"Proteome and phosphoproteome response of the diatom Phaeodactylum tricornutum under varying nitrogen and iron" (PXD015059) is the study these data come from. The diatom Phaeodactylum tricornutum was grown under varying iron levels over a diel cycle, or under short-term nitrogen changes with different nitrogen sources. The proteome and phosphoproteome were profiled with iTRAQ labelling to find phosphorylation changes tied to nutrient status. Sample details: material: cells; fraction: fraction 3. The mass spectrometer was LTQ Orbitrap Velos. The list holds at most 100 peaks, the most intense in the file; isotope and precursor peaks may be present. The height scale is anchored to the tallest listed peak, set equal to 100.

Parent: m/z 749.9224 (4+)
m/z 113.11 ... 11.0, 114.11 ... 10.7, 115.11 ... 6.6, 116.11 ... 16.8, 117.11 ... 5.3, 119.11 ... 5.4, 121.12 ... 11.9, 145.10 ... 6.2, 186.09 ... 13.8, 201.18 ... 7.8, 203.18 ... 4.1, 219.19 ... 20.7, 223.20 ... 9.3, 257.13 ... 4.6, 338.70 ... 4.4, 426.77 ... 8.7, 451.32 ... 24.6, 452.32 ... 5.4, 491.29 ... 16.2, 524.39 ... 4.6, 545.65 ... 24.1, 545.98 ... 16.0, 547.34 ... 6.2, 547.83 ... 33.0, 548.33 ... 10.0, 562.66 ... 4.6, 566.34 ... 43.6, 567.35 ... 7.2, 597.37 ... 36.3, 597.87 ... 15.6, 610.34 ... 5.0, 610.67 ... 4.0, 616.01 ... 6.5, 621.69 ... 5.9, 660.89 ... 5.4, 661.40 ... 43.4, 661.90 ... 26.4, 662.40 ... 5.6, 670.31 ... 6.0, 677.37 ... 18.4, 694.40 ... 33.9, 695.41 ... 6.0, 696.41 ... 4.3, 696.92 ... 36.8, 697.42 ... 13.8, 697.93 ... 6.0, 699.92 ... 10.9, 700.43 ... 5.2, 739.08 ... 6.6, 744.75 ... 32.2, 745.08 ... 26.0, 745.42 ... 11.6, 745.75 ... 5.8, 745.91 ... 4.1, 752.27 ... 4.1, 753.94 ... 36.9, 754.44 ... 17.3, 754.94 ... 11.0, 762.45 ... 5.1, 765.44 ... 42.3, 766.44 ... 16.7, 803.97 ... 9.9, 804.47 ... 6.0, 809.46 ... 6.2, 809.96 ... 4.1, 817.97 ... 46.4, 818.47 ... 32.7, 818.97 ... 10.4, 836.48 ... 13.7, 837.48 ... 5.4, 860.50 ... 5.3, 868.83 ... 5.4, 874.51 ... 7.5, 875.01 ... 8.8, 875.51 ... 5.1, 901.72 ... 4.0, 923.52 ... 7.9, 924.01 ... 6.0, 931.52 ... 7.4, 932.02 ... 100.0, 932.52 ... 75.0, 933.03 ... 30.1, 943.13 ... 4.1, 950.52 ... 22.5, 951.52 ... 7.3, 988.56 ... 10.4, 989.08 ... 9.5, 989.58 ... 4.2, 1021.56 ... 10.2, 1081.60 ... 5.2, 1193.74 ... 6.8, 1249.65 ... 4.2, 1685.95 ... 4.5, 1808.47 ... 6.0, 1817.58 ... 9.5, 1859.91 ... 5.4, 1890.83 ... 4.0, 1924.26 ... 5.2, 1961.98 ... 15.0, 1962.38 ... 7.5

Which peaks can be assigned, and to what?
y1+ (451.32) | y2+ (566.34) | y3+ (694.40) | y4+ (765.44) | y5+ (836.48) | y6+ (950.52) | y7+ (1021.56) | y9+ (1249.65) | y11++ (745.91) | b2++ (426.77) | b3++ (491.29) | b4++ (547.83) | b5+ (1193.74) | b5++ (597.37) | b6++ (661.40) | b7++ (696.92) | b8++ (753.94) | b9++ (817.97) | b10++ (874.51) | b11++ (932.02) | b12++ (988.56) | y2-H2O+ (548.33) | y3-NH3+ (677.37) | y3-H2O++ (338.70) | b9-NH3++ (809.46) | int(AN) (186.09) | int(ANA) (257.13) | tag reporter (113.11) | tag reporter (114.11) | tag reporter (115.11) | tag reporter (116.11) | tag reporter (117.11) | tag reporter (119.11) | tag reporter (121.12) | y1+ iso1 (452.32) | y2+ iso1 (567.35) | b5++ iso1 (597.87) | b6++ iso1 (661.90) | b6++ iso2 (662.40) | y3+ iso1 (695.41) | y3+ iso2 (696.41) | b7++ iso1 (697.42) | b7++ iso2 (697.93) | b8++ iso1 (754.44) | b8++ iso2 (754.94) | y4+ iso1 (766.44) | b9-NH3++ iso1 (809.96) | b9++ iso1 (818.47) | b9++ iso2 (818.97) | y5+ iso1 (837.48) | b10++ iso1 (875.01) | b10++ iso2 (875.51) | b11++ iso1 (932.52) | b11++ iso2 (933.03) | y6+ iso1 (951.52) | b12++ iso1 (989.08) | b12++ iso2 (989.58)

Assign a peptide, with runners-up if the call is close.
(+304.21)-K(+304.21)DEIVQANQLDLANAAQDK(+304.21)
P(correct): 99%
Lower-ranked matches: none found